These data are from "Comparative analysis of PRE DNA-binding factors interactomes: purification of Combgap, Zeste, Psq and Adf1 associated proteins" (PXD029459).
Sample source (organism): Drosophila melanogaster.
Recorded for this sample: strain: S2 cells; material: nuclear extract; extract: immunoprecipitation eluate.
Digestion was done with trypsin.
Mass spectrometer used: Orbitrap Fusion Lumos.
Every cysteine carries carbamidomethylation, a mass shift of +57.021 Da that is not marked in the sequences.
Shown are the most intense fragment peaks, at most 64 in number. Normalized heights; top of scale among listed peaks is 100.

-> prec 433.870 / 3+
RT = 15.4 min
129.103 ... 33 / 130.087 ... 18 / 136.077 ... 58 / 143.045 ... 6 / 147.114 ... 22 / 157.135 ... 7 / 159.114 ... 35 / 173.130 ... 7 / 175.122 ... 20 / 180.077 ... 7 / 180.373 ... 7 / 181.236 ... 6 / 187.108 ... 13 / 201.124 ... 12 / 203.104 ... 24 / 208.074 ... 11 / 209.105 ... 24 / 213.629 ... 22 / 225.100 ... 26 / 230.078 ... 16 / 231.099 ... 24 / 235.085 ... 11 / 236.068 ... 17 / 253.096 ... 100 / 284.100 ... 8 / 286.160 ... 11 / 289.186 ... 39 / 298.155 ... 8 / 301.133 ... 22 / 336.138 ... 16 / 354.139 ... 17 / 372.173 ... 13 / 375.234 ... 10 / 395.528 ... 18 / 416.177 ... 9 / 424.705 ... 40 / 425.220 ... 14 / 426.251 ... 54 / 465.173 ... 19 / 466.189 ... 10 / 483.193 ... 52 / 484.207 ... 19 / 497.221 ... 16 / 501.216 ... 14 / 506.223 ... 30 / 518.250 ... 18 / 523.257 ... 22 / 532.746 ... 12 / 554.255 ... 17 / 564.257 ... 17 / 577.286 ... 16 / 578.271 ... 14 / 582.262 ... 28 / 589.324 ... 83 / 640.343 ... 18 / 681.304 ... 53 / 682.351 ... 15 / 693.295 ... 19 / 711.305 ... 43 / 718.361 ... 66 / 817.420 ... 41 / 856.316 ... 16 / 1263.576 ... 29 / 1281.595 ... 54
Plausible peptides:
* DHTEVEYHAAK (0.99)
Modified residues: none
Chemical formula: C56H82N16O20
Theoretical neutral mass: 1298.5891 Da
Backbone bonds with an ion: 8 of 10
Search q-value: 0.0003
Order taken from the database: D1-H2
Annotated peaks: 253.096 = b2; 589.324 = y5; 718.361 = y6; 136.077 = immonium Y; 426.251 = y4; 483.193 = b4; 711.305 = b6; 817.420 = y7; 289.186 = y3; 129.103 = y1-18; 506.223 = b8^2+; 582.262 = b5; 225.100 = a2; 213.629 = y4^2+; 147.114 = y1; 465.173 = b4-18; 693.295 = b6-18; 130.087 = y1-17; 354.139 = b3; 564.257 = b5-18; 497.221 = b8-18^2+; 336.138 = b3-18; 501.216 = int EYHA; 372.173 = int YHA; 201.124 = y2-17; 235.085 = b2-18